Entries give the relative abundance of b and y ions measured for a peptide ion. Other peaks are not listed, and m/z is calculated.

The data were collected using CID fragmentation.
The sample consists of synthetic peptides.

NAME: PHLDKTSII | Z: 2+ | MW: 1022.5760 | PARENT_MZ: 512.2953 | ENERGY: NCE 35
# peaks
235.119=69 b2
245.186=4 y2
296.166=2 b5++
332.218=2 y3
346.690=4 b6++
348.203=7 b3
390.206=6 b7++
395.239=2 y7++
433.266=42 y4
446.748=100 b8++
463.230=10 b4
463.769=90 y8++
561.361=5 y5
591.325=7 b5
676.388=22 y6
692.373=5 b6
779.405=6 b7
789.472=71 y7
892.489=9 b8
926.531=2 y8

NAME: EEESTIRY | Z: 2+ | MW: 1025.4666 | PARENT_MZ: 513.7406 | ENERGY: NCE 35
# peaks
182.081=27 y1
259.092=4 b2
338.182=100 y2
384.698=7 y6++
388.135=2 b3
423.204=8 b7++
449.219=3 y7++
451.266=46 y3
475.167=2 b4
552.314=38 y4
576.215=1 b5
639.346=30 y5
689.299=2 b6
768.389=16 y6
845.400=6 b7

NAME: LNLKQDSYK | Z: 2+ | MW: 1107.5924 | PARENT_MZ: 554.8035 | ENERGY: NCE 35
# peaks
228.134=60 b2
310.176=12 y2
341.218=18 b3
384.698=4 y6++
397.208=80 y3
400.219=1 b7++
441.240=49 y7++
469.313=5 b4
481.751=5 b8++
498.261=100 y8++
512.235=21 y4
597.372=10 b5
640.294=68 y5
712.399=64 b6
768.389=77 y6
799.431=10 b7
881.473=74 y7
962.494=25 b8
995.516=4 y8

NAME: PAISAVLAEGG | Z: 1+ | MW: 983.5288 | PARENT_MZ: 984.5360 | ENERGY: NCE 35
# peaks
369.213=2 b4
440.250=7 b5
539.319=23 b6
545.293=2 y6
616.330=1 y7
652.403=25 b7
703.362=2 y8
723.440=40 b8
816.446=2 y9
852.483=100 b9
909.504=60 b10

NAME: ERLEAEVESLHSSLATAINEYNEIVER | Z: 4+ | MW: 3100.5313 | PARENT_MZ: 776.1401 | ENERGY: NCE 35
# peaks
304.162=12 y2
403.230=28 y3
461.735=2 y7++
478.738=2 b8++
516.314=21 y4
522.254=2 b9++
526.256=2 y8++
527.602=2 b14+++
528.278=1 b4
551.281=1 b15+++
578.796=21 b10++
583.278=12 y9++
584.964=8 b16+++
599.315=2 b5
608.643=16 b17+++
639.820=13 y10++
645.357=15 y5
646.337=18 b18+++
647.325=25 b11++
649.325=2 y17+++
675.338=3 y11++
684.352=5 b19+++
687.020=6 y18+++
690.841=4 b12++
716.031=4 y19+++
725.862=4 y12++
727.366=100 b20+++
728.357=22 b6
734.357=5 b13++
759.400=45 y6
761.381=11 y13++
781.720=7 b21+++
790.899=14 b14++
792.068=7 y21+++
817.923=2 y14++
819.735=8 b22+++
826.418=28 b15++
827.426=11 b7
835.082=3 y22+++
858.761=4 y23+++
861.439=2 y15++
862.749=46 b23+++
876.942=17 b16++
900.443=42 b24+++
901.775=16 y24+++
904.955=15 y16++
912.460=94 b17++
922.463=39 y7
933.466=31 b25+++
939.470=1 y25+++
956.468=6 b8
969.002=92 b18++
973.484=4 y17++
976.480=24 b26+++
991.503=3 y26+++
1026.024=18 b19++
1030.026=2 y18++
1043.500=3 b9
1051.505=16 y8
1090.545=27 b20++
1156.584=2 b10
1165.548=28 y9
1172.077=2 b21++
1229.098=2 b22++
1278.632=4 y10
1293.643=10 b11
1350.162=3 b24++

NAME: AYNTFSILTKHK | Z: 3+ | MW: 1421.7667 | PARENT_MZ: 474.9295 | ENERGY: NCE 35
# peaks
235.108=11 b2
284.172=1 y2
349.151=1 b3
450.198=1 b4
487.295=4 y8++
537.819=11 y9++
594.840=100 y10++
597.267=10 b5
676.372=8 y11++

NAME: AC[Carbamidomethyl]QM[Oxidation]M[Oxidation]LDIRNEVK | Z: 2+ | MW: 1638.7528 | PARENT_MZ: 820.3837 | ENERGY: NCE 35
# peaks
633.275=10 b10++
645.368=20 y5
697.797=30 b11++
747.331=30 b12++
758.452=100 y6
767.288=20 b6
784.865=20 y12++
873.479=10 y7
882.315=30 b7
1394.586=30 b11

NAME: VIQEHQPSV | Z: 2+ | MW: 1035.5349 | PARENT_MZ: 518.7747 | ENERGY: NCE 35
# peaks
205.118=4 y2
213.160=36 b2
284.148=2 y5++
302.171=33 y3
341.218=15 b3
368.193=2 b6++
412.698=51 y7++
416.719=11 b7++
430.230=6 y4
460.235=100 b8++
469.241=24 y8++
470.261=6 b4
567.289=14 y5
607.320=9 b5
696.331=30 y6
735.378=51 b6
824.390=94 y7
832.431=2 b7
919.463=8 b8
937.474=5 y8

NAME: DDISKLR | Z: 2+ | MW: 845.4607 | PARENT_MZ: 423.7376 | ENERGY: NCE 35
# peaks
175.119=9 y1
231.061=10 b2
252.169=3 y4++
288.203=14 y2
308.711=62 y5++
344.145=6 b3
366.224=53 y6++
416.298=20 y3
431.177=3 b4
503.330=100 y4
559.272=1 b5
616.414=18 y5
672.356=3 b6